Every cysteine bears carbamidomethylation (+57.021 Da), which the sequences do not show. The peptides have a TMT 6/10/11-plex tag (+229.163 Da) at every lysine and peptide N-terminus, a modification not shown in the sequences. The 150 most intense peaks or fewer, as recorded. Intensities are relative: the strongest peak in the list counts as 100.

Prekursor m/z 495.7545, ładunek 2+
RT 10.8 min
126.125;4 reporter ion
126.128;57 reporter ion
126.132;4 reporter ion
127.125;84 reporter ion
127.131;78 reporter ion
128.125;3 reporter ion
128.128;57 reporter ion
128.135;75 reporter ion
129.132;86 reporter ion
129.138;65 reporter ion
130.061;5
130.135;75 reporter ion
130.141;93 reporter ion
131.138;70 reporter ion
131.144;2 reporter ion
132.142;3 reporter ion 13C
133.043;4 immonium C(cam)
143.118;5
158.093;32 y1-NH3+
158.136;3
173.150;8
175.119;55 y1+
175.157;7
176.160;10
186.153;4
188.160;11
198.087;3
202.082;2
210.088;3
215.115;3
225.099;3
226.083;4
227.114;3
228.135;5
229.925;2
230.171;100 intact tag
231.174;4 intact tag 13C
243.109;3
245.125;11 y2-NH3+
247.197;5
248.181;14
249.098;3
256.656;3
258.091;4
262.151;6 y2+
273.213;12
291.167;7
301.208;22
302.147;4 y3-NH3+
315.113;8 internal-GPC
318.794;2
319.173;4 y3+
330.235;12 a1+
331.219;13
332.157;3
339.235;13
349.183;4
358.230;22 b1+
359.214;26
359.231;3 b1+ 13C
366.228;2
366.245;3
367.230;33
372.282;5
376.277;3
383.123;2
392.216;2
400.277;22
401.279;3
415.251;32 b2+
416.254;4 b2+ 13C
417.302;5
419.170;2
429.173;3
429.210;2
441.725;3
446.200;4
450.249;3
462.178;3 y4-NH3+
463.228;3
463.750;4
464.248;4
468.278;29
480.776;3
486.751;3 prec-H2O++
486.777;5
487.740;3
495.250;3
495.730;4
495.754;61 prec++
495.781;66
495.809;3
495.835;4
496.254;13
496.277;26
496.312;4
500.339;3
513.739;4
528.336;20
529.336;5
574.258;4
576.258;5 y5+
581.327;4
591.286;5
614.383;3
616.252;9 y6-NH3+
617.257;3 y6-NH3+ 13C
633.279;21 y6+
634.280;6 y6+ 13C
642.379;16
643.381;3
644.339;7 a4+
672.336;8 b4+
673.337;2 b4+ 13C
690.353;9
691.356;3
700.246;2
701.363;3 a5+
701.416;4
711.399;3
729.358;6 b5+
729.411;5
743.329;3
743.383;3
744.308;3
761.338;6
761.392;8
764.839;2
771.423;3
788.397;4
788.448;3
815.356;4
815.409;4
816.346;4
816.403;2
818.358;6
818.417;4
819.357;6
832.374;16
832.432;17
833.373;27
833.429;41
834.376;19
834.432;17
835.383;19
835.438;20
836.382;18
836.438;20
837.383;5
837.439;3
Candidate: QGPCGSR
Conf.: 98%
Runners-up: none
Formula: C36[13C]4H68N13[15N]O13S; Theoretical neutral mass: 989.4916 Da; Error: +2.9 ppm; Bond coverage: 5 of 6; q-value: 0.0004; Taxon: Mus musculus; Observed mass: 989.494 Da; Stretches of unproven order: P3-C4
Probable co-eluting peptide: AVQNSSR (2+, m/z 495.78): y3+ 349.183 | b2+ 400.277 | y4+ 463.228 | b3+ 528.336 | y5+ 591.286 | b4+ 642.379 | y6+ 690.353 | b5+ 729.411

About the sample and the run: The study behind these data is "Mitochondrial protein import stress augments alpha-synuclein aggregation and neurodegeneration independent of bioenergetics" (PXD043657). The sample analysed here came from Mus musculus. The sample: material: spinal cord, Triton X-100 insoluble fraction; extract: 0.5% Triton X-100 insoluble fraction. Peptides were produced with trypsin as the protease. Run on Orbitrap Fusion Lumos.